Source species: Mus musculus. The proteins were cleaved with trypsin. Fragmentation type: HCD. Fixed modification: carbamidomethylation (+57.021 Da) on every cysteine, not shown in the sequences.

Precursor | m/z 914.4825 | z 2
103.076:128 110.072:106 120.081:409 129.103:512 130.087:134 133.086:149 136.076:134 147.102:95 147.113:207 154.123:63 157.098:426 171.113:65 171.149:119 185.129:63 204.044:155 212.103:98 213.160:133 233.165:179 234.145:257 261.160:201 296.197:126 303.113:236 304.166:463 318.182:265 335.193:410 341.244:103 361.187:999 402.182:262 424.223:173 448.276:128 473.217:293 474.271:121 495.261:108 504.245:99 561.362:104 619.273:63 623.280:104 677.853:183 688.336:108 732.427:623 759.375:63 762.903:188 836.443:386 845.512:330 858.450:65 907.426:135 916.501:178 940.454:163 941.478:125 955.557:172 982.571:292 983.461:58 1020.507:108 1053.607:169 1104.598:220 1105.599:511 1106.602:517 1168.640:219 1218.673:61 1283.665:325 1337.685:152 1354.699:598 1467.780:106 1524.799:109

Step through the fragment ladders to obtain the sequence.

At charge 2+, a precursor m/z of 914.4825 gives a neutral mass of 1826.950 Da.

y ladder from the C-terminus, baseline water + proton = 19.018:
y1 147.113: +128.095 = K
y2 234.145: +87.032 = S
y3 335.193: +101.048 = T
y4 448.276: +113.083 = L/I
y5 561.362: +113.086 = L/I
y7 732.427: +171.065 = a gap that may be G + N (this step gives no order)
y8 845.512: +113.085 = L/I
y9 982.571: +137.059 = H
y10 1053.607: +71.036 = A
y11 1168.640: +115.033 = D
y12 1283.665: +115.025 = D
y13 1354.699: +71.034 = A
y14 1467.780: +113.081 = L/I
y15 1524.799: +57.019 = G
How far from the last y ion to MH+? 303.16 = a gap that may be F + R (this step gives no order)

b fragments, read from the N-terminus, starting with one proton (1.007):
b? 157.098: +156.091 = a gap that may be R, or G + V (this step gives no order)
b? 304.166: +147.068 = F
b? 361.187: +57.021 = G
b? 474.271: +113.084 = L/I
b? 983.461: +509.190 = a gap, not read here

Together the steps give (156.091 Da)FGLADDAHL(171.065 Da)LLTSK, with each open stretch written as its mass. Leu and Ile weigh the same, so both are written L.

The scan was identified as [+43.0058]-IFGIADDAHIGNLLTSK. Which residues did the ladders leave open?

[+43.0058]-I weighs 156.090, for the gap of 156.091.
GN weighs 171.064, for the gap of 171.065.
The peptide's calculated mass is 1826.953 Da.

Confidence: strong, 90%
Assignments:
110.072,imm. H
120.081,imm. F
129.103,a_1+
130.087,y_1-NH3+
147.113,y_1+
157.098,b_1+
171.113,internal-GI
185.129,internal-IA
234.145,y_2+
304.166,b_2+
318.182,internal-FGI
335.193,y_3+
361.187,b_3+
448.276,y_4+
474.271,b_4+
561.362,y_5+
677.853,y_13++
732.427,y_7+
762.903,y_15++
836.443,y_16++
845.512,y_8+
982.571,y_9+
983.461,b_9+
1053.607,y_10+
1168.640,y_11+
1283.665,y_12+
1354.699,y_13+
1467.780,y_14+
1524.799,y_15+